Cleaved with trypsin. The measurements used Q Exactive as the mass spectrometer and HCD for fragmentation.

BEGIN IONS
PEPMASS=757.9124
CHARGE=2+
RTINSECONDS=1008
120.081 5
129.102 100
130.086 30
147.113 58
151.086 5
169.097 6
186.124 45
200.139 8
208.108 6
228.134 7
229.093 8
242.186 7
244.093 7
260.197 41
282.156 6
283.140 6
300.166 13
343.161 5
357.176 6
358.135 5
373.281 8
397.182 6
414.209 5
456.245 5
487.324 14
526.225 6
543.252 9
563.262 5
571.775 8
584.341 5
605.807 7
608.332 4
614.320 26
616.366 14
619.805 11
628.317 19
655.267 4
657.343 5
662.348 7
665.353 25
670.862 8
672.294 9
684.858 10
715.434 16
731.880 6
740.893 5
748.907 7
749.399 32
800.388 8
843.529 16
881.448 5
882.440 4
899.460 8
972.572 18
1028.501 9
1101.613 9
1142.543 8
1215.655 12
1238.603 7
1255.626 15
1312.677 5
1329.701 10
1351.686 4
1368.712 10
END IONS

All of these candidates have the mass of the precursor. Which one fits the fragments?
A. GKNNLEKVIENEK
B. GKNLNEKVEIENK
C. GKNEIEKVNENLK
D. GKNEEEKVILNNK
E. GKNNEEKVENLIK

Final answer: E, GKNNEEKVENLIK.

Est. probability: 99%
Peak identities: 129.102 -> y1-H2O+ | 130.086 -> y1-NH3+ | 147.113 -> y1+ | 169.097 -> b2-NH3+ | 186.124 -> b2+ | 200.139 -> internal NL-CO | 228.134 -> internal NL | 229.093 -> internal NN | 242.186 -> y2-H2O+ | 244.093 -> internal NE | 260.197 -> y2+ | 282.156 -> b3-H2O+ | 283.140 -> b3-NH3+ | 300.166 -> b3+ | 343.161 -> internal VEN | 357.176 -> internal ENL | 358.135 -> internal NNE | 373.281 -> y3+ | 397.182 -> b4-NH3+ | 414.209 -> b4+ | 456.245 -> internal VENL | 487.324 -> y4+ | 526.225 -> b5-NH3+ | 543.252 -> b5+ | 563.262 -> b10-NH3++ | 571.775 -> b10++ | 608.332 -> y10++ | 616.366 -> y5+ | 619.805 -> b11-NH3++ | 628.317 -> b11++ | 655.267 -> b6-NH3+ | 665.353 -> y11++ | 672.294 -> b6+ | 684.858 -> b12++ | 715.434 -> y6+ | 748.907 -> precursor-H2O++ | 749.399 -> precursor-NH3++ | 800.388 -> b7+ | 843.529 -> y7+ | 881.448 -> b8-H2O+ | 899.460 -> b8+ | 972.572 -> y8+ | 1028.501 -> b9+ | 1101.613 -> y9+ | 1142.543 -> b10+ | 1215.655 -> y10+ | 1238.603 -> b11-NH3+ | 1255.626 -> b11+ | 1312.677 -> y11-NH3+ | 1329.701 -> y11+ | 1351.686 -> b12-NH3+ | 1368.712 -> b12+